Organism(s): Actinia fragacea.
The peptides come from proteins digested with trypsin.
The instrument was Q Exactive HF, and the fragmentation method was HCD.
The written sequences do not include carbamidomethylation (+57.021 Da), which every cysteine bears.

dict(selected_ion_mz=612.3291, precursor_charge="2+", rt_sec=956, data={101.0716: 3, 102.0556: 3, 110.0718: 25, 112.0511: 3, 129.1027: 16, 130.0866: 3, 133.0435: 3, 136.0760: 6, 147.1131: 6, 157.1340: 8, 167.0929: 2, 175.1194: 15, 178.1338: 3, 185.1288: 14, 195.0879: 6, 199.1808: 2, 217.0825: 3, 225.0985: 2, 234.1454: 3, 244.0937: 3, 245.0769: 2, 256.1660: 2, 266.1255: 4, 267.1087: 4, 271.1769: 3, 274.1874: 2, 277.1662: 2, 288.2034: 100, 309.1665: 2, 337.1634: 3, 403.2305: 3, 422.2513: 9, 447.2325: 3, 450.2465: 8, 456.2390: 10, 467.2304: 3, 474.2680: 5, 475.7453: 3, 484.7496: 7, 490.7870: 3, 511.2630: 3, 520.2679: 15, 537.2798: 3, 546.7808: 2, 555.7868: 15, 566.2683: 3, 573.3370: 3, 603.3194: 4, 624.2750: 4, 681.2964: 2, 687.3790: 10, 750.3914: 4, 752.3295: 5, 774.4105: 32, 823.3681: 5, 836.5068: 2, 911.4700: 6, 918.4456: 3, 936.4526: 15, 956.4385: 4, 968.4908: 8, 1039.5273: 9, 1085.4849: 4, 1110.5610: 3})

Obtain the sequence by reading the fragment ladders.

The precursor sits at m/z 612.3291 with charge 2+, so the neutral mass is 1222.644 Da.

Beginning at water plus a proton (19.018), read the y ions from the C-terminus:
y1 175.1194: +156.1016 = R
y2 288.2034: +113.0840 = L/I
y3 403.2305: +115.0271 = D
y4 474.2680: +71.0375 = A
y5 573.3370: +99.0690 = V
y6 687.3790: +114.0420 = N
y7 774.4105: +87.0315 = S
y8 911.4700: +137.0595 = H
y9 968.4908: +57.0208 = G
y10 1039.5273: +71.0365 = A
y11 1110.5610: +71.0337 = A
Difference between MH+ and the last y ion: 113.09 = L/I

From a start of one proton (1.007), the b ions read from the N-terminal end:
b2 185.1288: +184.1215 = a gap that could be A + L/I
b3 256.1660: +71.0372 = A
b5 450.2465: +194.0805 = a gap that could be G + H
b6 537.2798: +87.0333 = S
b8 750.3914: +213.1116 = a gap that could be G + R, or N + V
b ion 936.4526: +186.0612 = a gap that could be W, or A + D, or E + G
Last b ion to whole peptide (MH+, less water): 269.19 = a gap that could be L/I + R

The assignment is IAAGHSNVADIR, and calculation gives its mass as 1222.642 Da. The masses do not tell L from I, so that choice is not read from the ladders.

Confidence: 99%
Matched peaks: 175.1194 (y1 +R), 288.2034 (y2 +I), 403.2305 (y3 +D), 474.2680 (y4 +A), 573.3370 (y5 +V), 687.3790 (y6 +N), 774.4105 (y7 +S), 911.4700 (y8 +H), 456.2390 (y8^2), 968.4908 (y9 +G), 484.7496 (y9^2), 1039.5273 (y10 +A), 520.2679 (y10^2), 1110.5610 (y11 +A), 555.7868 (y11^2), 185.1288 (b2 +IA), 256.1660 (b3 +A), 450.2465 (b5 +GH), 537.2798 (b6 +S), 750.3914 (b8 +NV), 936.4526 (b10 +AD), 271.1769 (y2-17), 447.2325 (y8-18^2), 475.7453 (y9-18^2), 511.2630 (y10-18^2), 546.7808 (y11-18^2), 918.4456 (b10-18), 157.1340 (a2), 422.2513 (a5), 603.3194 (parent-18^2), 167.0929 (int. GH-28), 195.0879 (int. GH), 225.0985 (int. HS), 266.1255 (int. AGH), 337.1634 (int. AAGH), 110.0718 (H immonium)